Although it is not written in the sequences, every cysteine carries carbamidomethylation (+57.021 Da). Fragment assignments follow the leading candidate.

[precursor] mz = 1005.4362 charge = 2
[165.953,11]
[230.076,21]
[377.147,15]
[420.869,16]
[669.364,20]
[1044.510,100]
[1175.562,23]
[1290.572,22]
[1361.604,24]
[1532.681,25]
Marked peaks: 669.364 [y5+] | 1044.510 [y8+] | 1175.562 [y9+] | 1290.572 [y10+] | 1361.604 [y11+] | 1532.681 [y13+] | 230.076 [b2+] | 377.147 [b3+]
Rank 1: NDFTGNADMPYDFFLSR
How sure: almost certain, 99%
Next best: none in contention
Modified residues: none
Chemical formula: C90H124N22O29S
Calculated monoisotopic mass: 2008.8625 Da
Mass error: -2.3 ppm
Intensity explained: 90%
Bonds covered: 8 of 16

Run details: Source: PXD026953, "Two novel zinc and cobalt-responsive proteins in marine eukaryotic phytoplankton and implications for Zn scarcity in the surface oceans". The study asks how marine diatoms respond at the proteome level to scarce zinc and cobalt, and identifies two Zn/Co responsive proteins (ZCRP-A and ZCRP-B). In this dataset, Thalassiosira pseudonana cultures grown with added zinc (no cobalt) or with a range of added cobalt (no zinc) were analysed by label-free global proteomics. Experimental condition: organism: Thalassiosira pseudonana; strain: CCMP1335; material: whole cells; treatment: zinc added (no cobalt); time: log phase; medium: EDTA-buffered trace metal seawater medium. Digestion enzyme: trypsin. Measurements were performed with Q Exactive as the instrument.